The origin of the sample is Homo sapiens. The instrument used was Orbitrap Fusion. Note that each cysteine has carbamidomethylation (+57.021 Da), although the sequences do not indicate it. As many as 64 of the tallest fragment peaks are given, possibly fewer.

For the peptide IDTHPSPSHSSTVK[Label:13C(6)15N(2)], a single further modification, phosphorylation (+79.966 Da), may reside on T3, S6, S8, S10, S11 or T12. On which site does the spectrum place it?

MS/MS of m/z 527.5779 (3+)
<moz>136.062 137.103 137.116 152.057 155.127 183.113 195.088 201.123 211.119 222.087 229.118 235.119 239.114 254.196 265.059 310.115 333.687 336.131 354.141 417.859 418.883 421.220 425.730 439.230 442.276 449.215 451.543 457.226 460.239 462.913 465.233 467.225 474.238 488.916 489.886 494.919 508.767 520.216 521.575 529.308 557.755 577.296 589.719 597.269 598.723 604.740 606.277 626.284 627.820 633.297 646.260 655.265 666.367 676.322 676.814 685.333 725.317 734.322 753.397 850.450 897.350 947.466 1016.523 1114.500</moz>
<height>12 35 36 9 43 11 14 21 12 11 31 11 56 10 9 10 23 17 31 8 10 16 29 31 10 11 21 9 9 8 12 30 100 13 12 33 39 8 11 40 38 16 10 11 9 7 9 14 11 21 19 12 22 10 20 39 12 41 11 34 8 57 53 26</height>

Localization to S6 is in line with y8++ at 425.730, y7 at 753.397 and y8 at 850.450; localization to S8 is not. Evidence: b4 at 467.225, y10++ at 557.755 and y10 at 1114.500. Fits S6. Does not fit T3. A fit to y8++ at 425.730, y5 at 529.308 and y8 at 850.450 is obtained with S6 and not with S10. IDTHPS[Phospho]PSHSSTVK[Label:13C(6)15N(2)], with S6 as the site.

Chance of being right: 99%
Interpreted peaks:
137.116 → y1-H2O
155.127 → y1
201.123 → a2
211.119 → int TH-CO
229.118 → b2
235.119 → int HP
239.114 → int TH
254.196 → y2
265.059 → int PS[Phospho]
333.687 → y6++
336.131 → int DTH-H2O
354.141 → int DTH
417.859 → y11+++
425.730 → y8++
439.230 → a4
442.276 → y4
449.215 → b4-H2O
451.543 → y12+++
460.239 → y9-H3PO4++
467.225 → b4
489.886 → y13+++
494.919 → prec-H3PO4+++
508.767 → y10-H3PO4++
521.575 → prec-H2O+++
529.308 → y5
557.755 → y10++
577.296 → y11-H3PO4++
597.269 → int PSHSST
604.740 → b11-H2O++
626.284 → y11++
627.820 → y12-H3PO4++
633.297 → b6-H3PO4
655.265 → b12-H2O++
666.367 → y6
676.814 → y12++
685.333 → y13-H3PO4++
725.317 → y13-H2O++
734.322 → y13++
753.397 → y7
850.450 → y8
897.350 → b8-H2O
1016.523 → y10-H3PO4
1114.500 → y10